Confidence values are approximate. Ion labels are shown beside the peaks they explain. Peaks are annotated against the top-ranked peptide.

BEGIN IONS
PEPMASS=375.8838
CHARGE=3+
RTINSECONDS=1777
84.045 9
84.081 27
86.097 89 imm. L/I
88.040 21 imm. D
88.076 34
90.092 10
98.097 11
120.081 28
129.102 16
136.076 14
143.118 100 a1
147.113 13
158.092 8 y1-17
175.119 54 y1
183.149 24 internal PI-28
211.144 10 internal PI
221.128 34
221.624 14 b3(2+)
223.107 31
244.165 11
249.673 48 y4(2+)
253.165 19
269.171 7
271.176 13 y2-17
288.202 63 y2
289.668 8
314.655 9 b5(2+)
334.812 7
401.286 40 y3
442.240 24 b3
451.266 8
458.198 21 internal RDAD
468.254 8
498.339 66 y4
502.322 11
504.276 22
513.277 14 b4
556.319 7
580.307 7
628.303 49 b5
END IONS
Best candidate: [+57.0215]-LRDADPILR
Estimated probability: 70%
Alternative assignments: LRD[+57.0215]ADPILR - 5%
Localization is not certain.
Measured neutral mass: 1124.630 Da

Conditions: The sample: material: liver. Proteins were cut into peptides with trypsin. Precursors were fragmented using HCD.